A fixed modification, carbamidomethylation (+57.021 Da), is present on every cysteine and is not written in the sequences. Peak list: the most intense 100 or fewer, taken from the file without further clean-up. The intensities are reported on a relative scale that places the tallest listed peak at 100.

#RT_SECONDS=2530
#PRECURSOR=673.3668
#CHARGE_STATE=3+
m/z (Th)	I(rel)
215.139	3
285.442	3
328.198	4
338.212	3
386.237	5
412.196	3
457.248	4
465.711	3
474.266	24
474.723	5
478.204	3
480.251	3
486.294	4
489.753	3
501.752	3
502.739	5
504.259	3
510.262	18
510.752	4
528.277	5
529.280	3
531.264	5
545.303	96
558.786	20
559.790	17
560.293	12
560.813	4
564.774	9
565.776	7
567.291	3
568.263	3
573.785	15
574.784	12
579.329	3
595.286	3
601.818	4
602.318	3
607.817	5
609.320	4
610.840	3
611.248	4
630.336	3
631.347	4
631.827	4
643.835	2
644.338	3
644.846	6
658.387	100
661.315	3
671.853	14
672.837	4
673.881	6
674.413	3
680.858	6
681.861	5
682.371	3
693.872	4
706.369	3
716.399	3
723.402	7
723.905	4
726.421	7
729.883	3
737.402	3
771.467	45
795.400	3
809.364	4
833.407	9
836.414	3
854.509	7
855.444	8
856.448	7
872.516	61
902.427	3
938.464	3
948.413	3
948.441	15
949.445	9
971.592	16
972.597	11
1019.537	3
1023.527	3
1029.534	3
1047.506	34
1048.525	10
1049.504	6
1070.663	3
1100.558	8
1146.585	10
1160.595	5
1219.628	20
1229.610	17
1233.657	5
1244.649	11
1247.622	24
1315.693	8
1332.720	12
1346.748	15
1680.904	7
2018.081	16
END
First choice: (-17.03)-QLLDDHKDVVTLLAEGLR
Assignment confidence: secure
Mods: cyclisation to pyroglutamate on the N-terminus
Elemental formula: C89H148N24O29
Precursor mass error: -2.9 ppm
Share of listed intensity explained: 61%
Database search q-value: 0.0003
Protein's organism: Mus musculus
Precursor neutral mass: 2017.079 Da
Order not shown by the fragments: Q1-L3, H6-K7, E15-R18
Interpreted peaks: int. TL = 215.139 | y3-NH3 = 328.198 | b3 = 338.212 | y7++ = 386.237 | y4-NH3 = 457.248 | b8-H2O++ = 465.711 | y4 = 474.266 | b8++ = 474.723 | y9++ = 486.294 | y5-NH3 = 528.277 | y5-NH3 iso1 = 529.280 | y5 = 545.303 | b5 = 568.263 | b10++ = 573.785 | y6 = 658.387 | b12++ = 680.858 | b13++ = 737.402 | y7 = 771.467 | b7 = 833.407 | y8-H2O = 854.509 | y8 = 872.516 | b8 = 948.441 | b8 iso1 = 949.445 | y9 = 971.592 | y9 iso1 = 972.597 | b9 = 1047.506 | y10 = 1070.663 | b10 = 1146.585 | a11 = 1219.628 | b11-H2O = 1229.610 | b11 = 1247.622 | y15 = 1680.904 | p = 2018.081

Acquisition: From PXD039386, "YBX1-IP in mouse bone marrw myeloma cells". Taxon: Mus musculus. Sample conditions: material: bone marrow myeloma cells; treatment: immunoprecipitation with anti-YBX1 antibody; extract: YBX1 immunoprecipitate, in-gel trypsin digest. The enzyme used for digestion was trypsin. Spectra from Q Exactive HF, fragmentation method CID.